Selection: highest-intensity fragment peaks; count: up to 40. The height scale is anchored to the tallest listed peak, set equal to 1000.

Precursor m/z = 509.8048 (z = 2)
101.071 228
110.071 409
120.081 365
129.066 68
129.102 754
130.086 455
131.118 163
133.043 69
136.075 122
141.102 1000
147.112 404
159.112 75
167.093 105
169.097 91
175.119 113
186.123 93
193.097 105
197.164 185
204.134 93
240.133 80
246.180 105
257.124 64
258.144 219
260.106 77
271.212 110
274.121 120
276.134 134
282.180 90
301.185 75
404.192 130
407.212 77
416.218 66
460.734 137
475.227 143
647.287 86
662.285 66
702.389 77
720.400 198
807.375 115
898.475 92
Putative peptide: [+57.0215]-KIFQQAVK
Chance of being right: 55%
Runners-up: K[+57.0215]IFQQAVK, probability 35%
The peaks do not settle the modification site.
Measured neutral mass: 1017.595 Da
Peak annotations for the first candidate:
147.112  y1
246.180  y2
720.400  y6
186.123  b1
702.389  b5
129.102  y1-18
130.086  y1-17
282.180  b2-17
271.212  a2
404.192  int(FQQ)
475.227  int(FQQA)
101.071  immonium Q
120.081  immonium F

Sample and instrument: Species of origin: Rattus norvegicus. The sample: method: nanoLC-MS/MS, data-dependent acquisition, label-free. The digestion used trypsin.